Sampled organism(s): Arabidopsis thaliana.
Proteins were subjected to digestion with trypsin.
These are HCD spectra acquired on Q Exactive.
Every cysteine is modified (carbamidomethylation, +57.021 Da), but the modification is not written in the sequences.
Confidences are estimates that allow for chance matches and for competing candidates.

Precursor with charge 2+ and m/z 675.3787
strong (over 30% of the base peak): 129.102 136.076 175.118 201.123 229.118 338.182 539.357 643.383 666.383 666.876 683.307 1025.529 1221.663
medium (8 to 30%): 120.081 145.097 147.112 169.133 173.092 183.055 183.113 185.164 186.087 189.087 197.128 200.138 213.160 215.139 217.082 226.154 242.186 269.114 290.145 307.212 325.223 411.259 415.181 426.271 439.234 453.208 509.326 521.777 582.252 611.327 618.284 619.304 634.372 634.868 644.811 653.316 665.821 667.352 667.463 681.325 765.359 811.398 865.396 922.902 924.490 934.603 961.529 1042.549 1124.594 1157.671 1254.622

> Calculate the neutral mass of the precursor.
1348.743 Da, obtained as 2 × (m/z − 1.00728).

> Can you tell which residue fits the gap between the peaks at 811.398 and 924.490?
The match is leucine or isoleucine (L/I): gap 113.092, residue mass 113.084.

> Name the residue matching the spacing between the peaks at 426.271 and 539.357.
They sit 113.086 apart, and that matches leucine or isoleucine (L/I) (residue mass 113.084).

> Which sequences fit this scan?
KPVTLKPGIM[Oxidation]SY
Estimated confidence: very high

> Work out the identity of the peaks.
y2 at 269.114 | y6 at 683.307 | y7 at 811.398 | y8 at 924.490 | y9 at 1025.529 | y10 at 1124.594 | y11 at 1221.663 | y11++ at 611.327 | b2 at 226.154 | b3 at 325.223 | b4 at 426.271 | b5 at 539.357 | b6 at 667.463 | b8++ at 411.259 | b9 at 934.603 | y6-CH4SO at 619.304 | y9-CH4SO at 961.529 | b3-H2O at 307.212 | p-CH4SO++ at 643.383 | p-H2O++ at 666.383 | p-NH3++ at 666.876 | imm. Y at 136.076